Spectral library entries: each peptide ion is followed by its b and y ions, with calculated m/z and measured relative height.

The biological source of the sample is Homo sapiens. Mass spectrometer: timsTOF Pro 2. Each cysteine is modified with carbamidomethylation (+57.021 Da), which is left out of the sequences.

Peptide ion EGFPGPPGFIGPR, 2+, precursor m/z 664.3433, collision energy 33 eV
334.140 16 [b3]
442.277 40 [y4]
488.214 61 [b5]
585.267 15 [b6]
589.346 100 [y5]
646.367 33 [y6]
743.420 29 [y7]
840.473 65 [y8]
897.494 45 [y9]
994.547 81 [y10]

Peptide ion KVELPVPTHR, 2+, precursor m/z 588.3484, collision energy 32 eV
312.178 23 [y2]
357.213 83 [b3]
470.297 100 [b4]
510.278 85 [y4]
666.419 46 [b6]
706.399 98 [y6]
819.484 92 [y7]
948.526 87 [y8]
1047.595 19 [y9]

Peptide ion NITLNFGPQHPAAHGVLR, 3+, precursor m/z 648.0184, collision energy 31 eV
228.134 60 [b2]
329.182 36 [b3]
410.743 35 [y8^2]
556.309 25 [b5]
581.352 22 [y5]
591.828 41 [y11^2]
620.339 57 [y12^2]
652.389 34 [y6]
693.873 58 [y13^2]
703.377 19 [b6]
723.426 37 [y7]
750.895 60 [y14^2]
807.437 37 [y15^2]
820.479 62 [y8]
827.926 29 [b16^2]
857.960 100 [y16^2]
957.538 10 [y9]
1085.596 39 [y10]

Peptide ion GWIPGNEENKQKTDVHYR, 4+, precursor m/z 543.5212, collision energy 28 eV
244.108 97 [b2]
287.658 89 [y4^2]
338.182 68 [y2]
357.192 52 [b3]
459.743 35 [y7^2]
475.241 15 [y3]
574.310 37 [y4]
587.820 91 [y9^2]
689.337 62 [y5]
790.384 38 [y6]
859.416 78 [y14^2]
918.479 100 [y7]
1174.633 15 [y9]